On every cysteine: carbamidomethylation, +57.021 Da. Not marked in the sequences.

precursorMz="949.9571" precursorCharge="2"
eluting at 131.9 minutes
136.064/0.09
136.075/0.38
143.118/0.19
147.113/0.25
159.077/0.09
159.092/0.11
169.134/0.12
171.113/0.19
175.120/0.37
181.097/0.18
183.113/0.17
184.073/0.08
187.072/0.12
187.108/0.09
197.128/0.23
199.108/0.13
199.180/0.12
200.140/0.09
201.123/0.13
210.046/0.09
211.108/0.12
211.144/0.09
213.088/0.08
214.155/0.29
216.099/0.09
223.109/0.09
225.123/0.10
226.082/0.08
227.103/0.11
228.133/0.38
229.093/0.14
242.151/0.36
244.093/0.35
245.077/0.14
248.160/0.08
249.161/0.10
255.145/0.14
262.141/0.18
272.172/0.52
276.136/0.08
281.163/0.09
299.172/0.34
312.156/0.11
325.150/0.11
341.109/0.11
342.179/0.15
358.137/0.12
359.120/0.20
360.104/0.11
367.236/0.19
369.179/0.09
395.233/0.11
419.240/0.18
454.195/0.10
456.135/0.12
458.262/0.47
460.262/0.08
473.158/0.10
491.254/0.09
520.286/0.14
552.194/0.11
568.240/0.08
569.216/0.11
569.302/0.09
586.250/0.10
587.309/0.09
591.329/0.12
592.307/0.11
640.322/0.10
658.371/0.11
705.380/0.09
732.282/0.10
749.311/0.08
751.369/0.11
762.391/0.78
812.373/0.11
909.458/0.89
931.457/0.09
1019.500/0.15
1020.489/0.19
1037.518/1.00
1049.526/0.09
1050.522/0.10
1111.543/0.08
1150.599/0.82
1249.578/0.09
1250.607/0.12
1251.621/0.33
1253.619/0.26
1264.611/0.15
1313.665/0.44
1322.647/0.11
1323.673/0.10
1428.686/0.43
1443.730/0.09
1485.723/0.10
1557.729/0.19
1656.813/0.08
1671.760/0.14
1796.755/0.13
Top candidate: LNNEDYLQFGNATFPR
Chance of being right: 99%
Modifications: none | Molecular formula: C85H123N23O27 | Calculated mass: 1897.8959 Da | Precursor error: +2.0 ppm | Matched intensity: 57% | Bonds covered: 14 of 15 | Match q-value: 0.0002
Interpreted peaks: immonium Y 136.075, y1 175.120, a2 200.140, b2-NH3 211.108, int(LQ-CO) 214.155, int(NE-CO) 216.099, int(NE-H2O) 226.082, b2 228.133, int(NN) 229.093, int(LQ) 242.151, int(NE) 244.093, int(ED) 245.077, y2-NH3 255.145, y2 272.172, int(QF) 276.136, b3-NH3 325.150, int(NED-H2O) 341.109, b3 342.179, int(NNE) 358.137, int(NED) 359.120, y3 419.240, b4-NH3 454.195, y4 520.286, b5-H2O 568.240, b5-NH3 569.216, b5 586.250, y5 591.329, y6 705.380, b6-NH3 732.282, b6 749.311, y7 762.391, y8 909.458, y9-H2O 1019.500, y9-NH3 1020.489, y9 1037.518, y10 1150.599, y11 1313.665, y12 1428.686, y13 1557.729, y14 1671.760

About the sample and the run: Species listed for the study: Caenorhabditis elegans and Homo sapiens. Protease used: trypsin. Which instrument and fragmentation? Q Exactive HF and HCD.